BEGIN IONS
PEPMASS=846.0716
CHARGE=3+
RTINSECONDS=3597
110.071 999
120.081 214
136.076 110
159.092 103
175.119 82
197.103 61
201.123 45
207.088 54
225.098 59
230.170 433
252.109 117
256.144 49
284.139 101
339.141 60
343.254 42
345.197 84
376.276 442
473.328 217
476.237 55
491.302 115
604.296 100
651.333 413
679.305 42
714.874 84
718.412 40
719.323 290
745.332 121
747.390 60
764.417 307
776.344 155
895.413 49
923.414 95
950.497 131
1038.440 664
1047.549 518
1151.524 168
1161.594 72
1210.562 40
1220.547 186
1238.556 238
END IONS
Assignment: (+229.16)-DMQDGFDISHNPWIC(+57.02)DK(+229.16) (near certain)
PTMs: a TMT 6/10/11-plex tag on the N-terminus, carbamidomethylation on C15 and a TMT 6/10/11-plex tag on K17
Mass error: +0.1 ppm
Protein: Leucine-rich HEV glycoprotein (Lrg1, Q91XL1)
Residues: 282-298
Order not fixed by the main ion series: none
Interpreted peaks: y1 376.276, y2 491.302, y3 651.333, y4 764.417, y5 950.497, y6 1047.549, y7 1161.594, b1 345.197, b2 476.237, b3 604.296, b4 719.323, b5 776.344, b6 923.414, b7 1038.440, b8 1151.524, b9 1238.556, b11^2 745.332, y4-NH3 747.390, b9-H2O 1220.547, b10-H2O^2 679.305, a6 895.413, a9 1210.562, SH-CO internal 197.103, IS internal 201.123, SH-H2O internal 207.088, SH internal 225.098, HN internal 252.109, PW-CO internal 256.144, PW internal 284.139, SHN internal 339.141, immonium H 110.071, immonium F 120.081, immonium W 159.092, intact tag 230.170

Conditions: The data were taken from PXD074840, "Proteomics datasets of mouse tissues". The sample comes from Mus musculus. The proteins were cleaved with trypsin. Run on Orbitrap Exploris 240, fragmented with HCD.